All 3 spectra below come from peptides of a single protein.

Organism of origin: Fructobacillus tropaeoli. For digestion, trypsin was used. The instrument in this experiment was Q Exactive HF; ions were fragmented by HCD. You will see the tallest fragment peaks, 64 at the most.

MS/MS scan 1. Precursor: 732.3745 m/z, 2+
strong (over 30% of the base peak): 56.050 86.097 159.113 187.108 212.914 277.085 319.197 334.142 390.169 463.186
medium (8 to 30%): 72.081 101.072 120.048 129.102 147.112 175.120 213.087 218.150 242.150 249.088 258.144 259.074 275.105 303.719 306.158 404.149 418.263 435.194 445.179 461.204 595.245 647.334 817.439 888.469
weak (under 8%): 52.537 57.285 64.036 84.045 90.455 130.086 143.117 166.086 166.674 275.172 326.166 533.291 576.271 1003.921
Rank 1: SVM[Oxidation]ELAGINDVTAK [0.99]
Assignments:
72.081,V immonium
84.045,E-H2O immonium
86.097,L/I immonium
129.102,y1-H2O
130.086,y1-NH3
147.112,y1
159.113,a2
187.108,b2
218.150,y2
242.150,internal LAG
249.088,internal M[Oxidation]E-CO
259.074,internal M[Oxidation]E-H2O
277.085,internal M[Oxidation]E
319.197,y3
334.142,b3
390.169,internal M[Oxidation]EL
418.263,y4
445.179,b4-H2O
461.204,internal M[Oxidation]ELA
463.186,b4
533.291,y5
576.271,b5
647.334,y6
817.439,y8
888.469,y9

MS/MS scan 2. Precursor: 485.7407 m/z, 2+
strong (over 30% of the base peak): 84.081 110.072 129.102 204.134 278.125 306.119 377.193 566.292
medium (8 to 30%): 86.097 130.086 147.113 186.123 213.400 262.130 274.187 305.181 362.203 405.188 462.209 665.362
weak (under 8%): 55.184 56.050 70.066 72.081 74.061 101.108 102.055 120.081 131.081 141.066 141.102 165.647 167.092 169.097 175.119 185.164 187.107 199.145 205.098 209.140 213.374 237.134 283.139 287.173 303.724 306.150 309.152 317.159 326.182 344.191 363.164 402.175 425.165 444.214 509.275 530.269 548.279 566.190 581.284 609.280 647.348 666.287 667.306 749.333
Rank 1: [Gln->pyro-Glu]-QGHVGFGTGK [0.99]
Assignments:
72.081,V immonium
74.061,T immonium
84.081,K-NH3 immonium
101.108,K immonium
110.072,H immonium
120.081,F immonium
129.102,y1-H2O
130.086,y1-NH3
141.066,a2
147.113,y1
186.123,y2-H2O
187.107,y2-NH3
204.134,y2
205.098,internal GF
209.140,internal HV-CO
237.134,internal HV
278.125,a3
287.173,y3-H2O
305.181,y3
306.119,b3
344.191,y4-H2O
362.203,y4
363.164,internal GFGT
377.193,a4
405.188,b4
462.209,b5
509.275,y5
548.279,y6-H2O
566.292,y6
581.284,a6
609.280,b6
647.348,y7-H2O
665.362,y7
749.333,b8-H2O

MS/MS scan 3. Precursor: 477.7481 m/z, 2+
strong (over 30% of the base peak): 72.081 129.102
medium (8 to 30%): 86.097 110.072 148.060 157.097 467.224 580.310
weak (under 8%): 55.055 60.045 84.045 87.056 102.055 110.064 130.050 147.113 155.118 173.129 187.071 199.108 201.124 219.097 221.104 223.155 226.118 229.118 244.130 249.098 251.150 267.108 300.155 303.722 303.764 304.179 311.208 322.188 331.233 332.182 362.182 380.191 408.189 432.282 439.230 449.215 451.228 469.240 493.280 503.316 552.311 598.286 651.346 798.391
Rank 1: GVSLEHLAE [0.99]
Assignments:
60.045,S immonium
72.081,V immonium
84.045,E-H2O immonium
86.097,L/I immonium
102.055,E immonium
110.072,H immonium
129.102,a2
130.050,y1-H2O
148.060,y1
157.097,b2
173.129,internal SL-CO
201.124,internal SL
219.097,y2
223.155,internal HL-CO
226.118,b3-H2O
244.130,b3
249.098,internal EH-H2O
251.150,internal HL
267.108,internal EH
322.188,internal HLA
332.182,y3
362.182,internal LEH-H2O
380.191,internal LEH
451.228,y4-H2O
467.224,internal SLEH
469.240,y4
493.280,internal LEHL
598.286,y5

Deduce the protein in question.
Small ribosomal subunit protein uS5 (rpsE, A0ABM9MYD2).

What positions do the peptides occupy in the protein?
QGHVGFGTGK (45-54), SVMELAGINDVTAK (115-128), GVSLEHLAE (160-168).

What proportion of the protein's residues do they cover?
33 out of 168 residues (20%).